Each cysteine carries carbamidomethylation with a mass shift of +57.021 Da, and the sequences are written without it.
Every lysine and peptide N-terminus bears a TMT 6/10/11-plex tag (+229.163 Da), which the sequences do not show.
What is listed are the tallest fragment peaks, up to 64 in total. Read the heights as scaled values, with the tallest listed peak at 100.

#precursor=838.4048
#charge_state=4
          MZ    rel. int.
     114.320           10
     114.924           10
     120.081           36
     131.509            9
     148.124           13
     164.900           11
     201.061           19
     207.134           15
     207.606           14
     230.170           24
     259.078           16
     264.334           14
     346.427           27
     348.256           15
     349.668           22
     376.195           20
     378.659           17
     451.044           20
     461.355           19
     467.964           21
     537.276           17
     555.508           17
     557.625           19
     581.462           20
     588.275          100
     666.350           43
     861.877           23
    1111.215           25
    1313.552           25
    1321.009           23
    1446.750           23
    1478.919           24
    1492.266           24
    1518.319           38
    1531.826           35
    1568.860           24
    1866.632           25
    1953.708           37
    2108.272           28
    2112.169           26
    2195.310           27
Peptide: LCYFTLPFGESQVAICDGNFTIPDNSR 0.60
Peak assignments: 376.195 (y3 +NSR), 588.275 (y5 +PD), 666.350 (b3 +LCY), 120.081 (Imm-F), 230.170 (cleaved tag)

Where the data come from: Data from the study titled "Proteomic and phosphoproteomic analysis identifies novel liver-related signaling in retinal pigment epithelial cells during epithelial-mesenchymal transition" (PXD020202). Sample from Homo sapiens. The sample: strain: hiPSC-derived retinal pigment epithelium (from IMR-90 fibroblast iPSCs); material: cells. The proteins were cleaved with trypsin. Mass spectrometer: Q Exactive. These are deconvoluted peaks, so an ion of higher charge, the precursor included, can appear at its 1+ m/z.